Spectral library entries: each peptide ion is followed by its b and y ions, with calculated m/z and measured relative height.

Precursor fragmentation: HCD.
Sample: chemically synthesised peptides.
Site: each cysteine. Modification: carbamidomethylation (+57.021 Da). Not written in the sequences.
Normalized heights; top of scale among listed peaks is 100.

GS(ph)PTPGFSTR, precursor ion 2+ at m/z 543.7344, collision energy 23
175.119/2.0 "y(1)"
225.027/2.0 "b(2)"
332.674/6.0 "y(6)++"
363.199/6.0 "y(3)"
423.128/10.0 "b(4)"
431.725/39.0 "y(8)++"
510.267/2.0 "y(4)"
515.224/1.0 "y(9)++"
567.289/3.0 "y(5)"
664.341/100.0 "y(6)"
765.389/12.0 "y(7)"
862.442/5.0 "y(8)"

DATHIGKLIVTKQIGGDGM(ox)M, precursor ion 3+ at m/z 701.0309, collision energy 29
150.058/58.3 "y(1)"
187.071/12.5 "b(2)"
297.094/41.7 "y(2)"
354.115/16.7 "y(3)"
418.735/25.0 "b(8)++"
425.178/45.8 "b(4)"
469.142/8.3 "y(4)"
475.277/29.2 "b(9)++"
524.811/20.8 "b(10)++"
526.164/8.3 "y(5)"
538.262/45.8 "b(5)"
575.335/12.5 "b(11)++"
583.185/41.7 "y(6)"
595.283/12.5 "b(6)"
639.382/25.0 "b(12)++"
703.412/45.8 "b(13)++"
723.378/20.8 "b(7)"
759.954/75.0 "b(14)++"
782.415/12.5 "y(15)++"
788.464/20.8 "b(15)++"
816.975/20.8 "b(16)++"
824.328/8.3 "y(8)"
836.462/33.3 "b(8)"
874.489/41.7 "b(17)++"
902.999/100.0 "b(18)++"
949.547/33.3 "b(9)"
952.423/16.7 "y(9)"
958.011/8.3 "y(18)++"
976.517/37.5 "b(19)++"
1048.615/25.0 "b(10)"
1053.470/25.0 "y(10)"
1149.663/8.3 "b(11)"
1152.539/16.7 "y(11)"

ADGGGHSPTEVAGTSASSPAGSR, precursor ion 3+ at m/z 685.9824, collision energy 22
244.135/10.3 "y(5)++"
410.201/6.9 "y(9)++"
455.188/17.2 "b(10)++"
460.725/13.8 "y(10)++"
487.262/48.3 "y(5)"
504.723/34.5 "b(11)++"
540.241/44.8 "b(12)++"
568.752/24.1 "b(13)++"
574.294/44.8 "y(6)"
619.276/37.9 "b(14)++"
661.326/100.0 "y(7)"
662.792/10.3 "b(15)++"
732.363/62.1 "y(8)"
741.826/17.2 "b(17)++"
819.396/48.3 "y(9)"
909.370/17.2 "b(10)"
920.443/10.3 "y(10)"
977.465/41.4 "y(11)"
1008.438/20.7 "b(11)"
1048.502/6.9 "y(12)"
1079.475/20.7 "b(12)"
1136.497/10.3 "b(13)"

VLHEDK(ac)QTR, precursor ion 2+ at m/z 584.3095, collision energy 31
175.119/2.0 "y(1)"
213.160/2.0 "b(2)"
276.167/1.0 "y(2)"
350.219/10.0 "b(3)"
404.225/1.0 "y(3)"
478.233/100.0 "y(7)++"
479.261/2.0 "b(4)"
534.775/17.0 "y(8)++"
574.331/7.0 "y(4)"
594.288/1.0 "b(5)"
689.358/13.0 "y(5)"
818.400/28.0 "y(6)"
955.459/16.0 "y(7)"

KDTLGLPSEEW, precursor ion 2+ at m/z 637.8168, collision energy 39
205.097/100.0 "y(1)"
244.129/54.0 "b(2)"
334.140/11.0 "y(2)"
345.177/14.0 "b(3)"
458.261/11.0 "b(4)"
471.251/2.0 "b(9)++"
515.282/22.0 "b(5)"
550.214/2.0 "y(4)"
628.366/75.0 "b(6)"
647.267/29.0 "y(5)"
725.419/3.0 "b(7)"
812.451/6.0 "b(8)"
941.494/10.0 "b(9)"
1070.536/7.0 "b(10)"

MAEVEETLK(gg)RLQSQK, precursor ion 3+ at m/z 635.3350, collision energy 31
147.113/7.0 "y(1)"
203.085/39.0 "b(2)"
275.171/3.0 "y(2)"
332.127/28.0 "b(3)"
362.203/13.0 "y(3)"
380.227/2.0 "y(6)++"
431.196/3.0 "b(4)"
490.262/4.0 "y(4)"
501.296/3.0 "y(7)++"
557.838/3.0 "y(8)++"
603.346/3.0 "y(5)"
608.362/13.0 "y(9)++"
672.883/26.0 "y(10)++"
737.405/72.0 "y(11)++"
759.447/5.0 "y(6)"
786.939/67.0 "y(12)++"
851.460/100.0 "y(13)++"
886.979/100.0 "y(14)++"
1001.585/4.0 "y(7)"
1215.717/3.0 "y(9)"

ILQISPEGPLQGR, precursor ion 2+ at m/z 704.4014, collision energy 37
175.119/9.0 "y(1)"
227.175/37.0 "b(2)"
232.140/12.0 "y(2)"
355.234/62.0 "b(3)"
360.199/6.0 "y(3)"
427.230/14.0 "y(8)++"
468.318/3.0 "b(4)"
470.746/3.0 "y(9)++"
473.283/2.0 "y(4)"
570.336/11.0 "y(5)"
627.357/62.0 "y(6)"
756.400/10.0 "y(7)"
853.453/100.0 "y(8)"
940.485/86.0 "y(9)"
1053.569/40.0 "y(10)"
1181.627/13.0 "y(11)"
1294.711/1.0 "y(12)"

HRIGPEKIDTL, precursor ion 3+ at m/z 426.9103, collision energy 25
132.102/36.0 "y(1)"
147.587/6.0 "b(2)++"
232.640/6.0 "b(4)++"
233.150/27.0 "y(2)"
281.166/2.0 "b(5)++"
294.167/9.0 "b(2)"
345.688/5.0 "b(6)++"
407.251/3.0 "b(3)"
408.229/6.0 "y(7)++"
409.735/24.0 "b(7)++"
464.273/7.0 "b(4)"
466.277/26.0 "b(8)++"
523.791/100.0 "b(9)++"
561.326/2.0 "b(5)"
571.332/12.0 "y(10)++"
574.315/75.0 "b(10)++"
589.356/3.0 "y(5)"
690.368/8.0 "b(6)"
718.398/2.0 "y(6)"
815.451/3.0 "y(7)"
818.463/3.0 "b(7)"
872.472/2.0 "y(8)"
985.556/2.0 "y(9)"

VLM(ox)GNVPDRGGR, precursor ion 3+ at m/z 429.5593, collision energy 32
175.119/4.9 "y(1)"
213.160/13.1 "b(2)"
223.135/21.3 "y(4)++"
289.162/6.6 "y(3)"
329.175/18.0 "y(6)++"
360.195/1.6 "b(3)"
378.709/8.2 "y(7)++"
435.731/6.6 "y(8)++"
445.263/11.5 "y(4)"
464.241/100.0 "y(9)++"
537.759/82.0 "y(10)++"
594.301/19.7 "y(11)++"
657.343/6.6 "y(6)"

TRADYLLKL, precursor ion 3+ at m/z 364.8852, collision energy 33
132.102/4.0 "y(1)"
258.156/7.0 "b(2)"
260.197/28.0 "y(2)"
329.193/4.0 "b(3)"
373.281/12.0 "y(3)"
444.220/100.0 "b(4)"
486.365/3.0 "y(4)"
607.283/24.0 "b(5)"
720.367/1.0 "b(6)"

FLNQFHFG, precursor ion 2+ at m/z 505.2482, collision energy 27
223.108/5.0 "y(2)"
261.160/28.0 "b(2)"
360.167/17.0 "y(3)"
394.198/2.0 "b(6)++"
431.714/5.0 "y(7)++"
503.261/2.0 "b(4)"
507.235/14.0 "y(4)"
635.294/11.0 "y(5)"
650.330/1.0 "b(5)"
749.337/100.0 "y(6)"
787.389/5.0 "b(6)"
862.421/19.0 "y(7)"

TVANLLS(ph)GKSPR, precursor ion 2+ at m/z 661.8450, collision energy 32
175.119/32.0 "y(1)"
201.123/100.0 "b(2)"
272.172/39.0 "y(2)"
359.204/36.0 "y(3)"
386.203/19.0 "b(4)"
499.287/16.0 "b(5)"
526.263/9.0 "b(10)++"
544.320/27.0 "y(5)"
561.787/15.0 "y(10)++"
711.319/25.0 "y(6)"
824.403/10.0 "y(7)"
1051.530/11.0 "y(9)"
1122.567/16.0 "y(10)"

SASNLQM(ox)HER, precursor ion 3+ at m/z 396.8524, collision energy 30
159.076/100.0 "b(2)"
175.119/47.0 "y(1)"
221.114/3.0 "y(3)++"
246.108/4.0 "b(3)"
294.632/4.0 "y(4)++"
304.162/41.0 "y(2)"
358.661/18.0 "y(5)++"
415.203/52.0 "y(6)++"
441.220/64.0 "y(3)"
472.224/36.0 "y(7)++"
507.719/6.0 "b(9)++"
515.740/77.0 "y(8)++"
551.259/15.0 "y(9)++"
588.256/57.0 "y(4)"
716.314/63.0 "y(5)"
829.398/29.0 "y(6)"

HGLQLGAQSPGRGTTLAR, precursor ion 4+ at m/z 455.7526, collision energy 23
175.119/2.0 "y(1)"
195.088/2.0 "b(2)"
218.619/10.0 "b(4)++"
275.161/13.0 "b(5)++"
303.672/30.0 "b(6)++"
308.172/4.0 "b(3)"
310.182/11.0 "y(9)+++"
339.190/19.0 "b(7)++"
381.879/5.0 "y(11)+++"
403.219/2.0 "b(8)++"
416.243/3.0 "y(8)++"
424.565/2.0 "y(13)+++"
436.230/67.0 "b(4)"
446.735/13.0 "b(9)++"
460.288/2.0 "y(4)"
462.260/3.0 "y(14)+++"
464.770/76.0 "y(9)++"
508.286/100.0 "y(10)++"
549.314/16.0 "b(5)"
572.315/94.0 "y(11)++"
606.336/47.0 "b(6)"
607.834/40.0 "y(12)++"
636.344/77.0 "y(13)++"
677.373/19.0 "b(7)"
692.886/7.0 "y(14)++"
805.432/5.0 "b(8)"
892.464/2.0 "b(9)"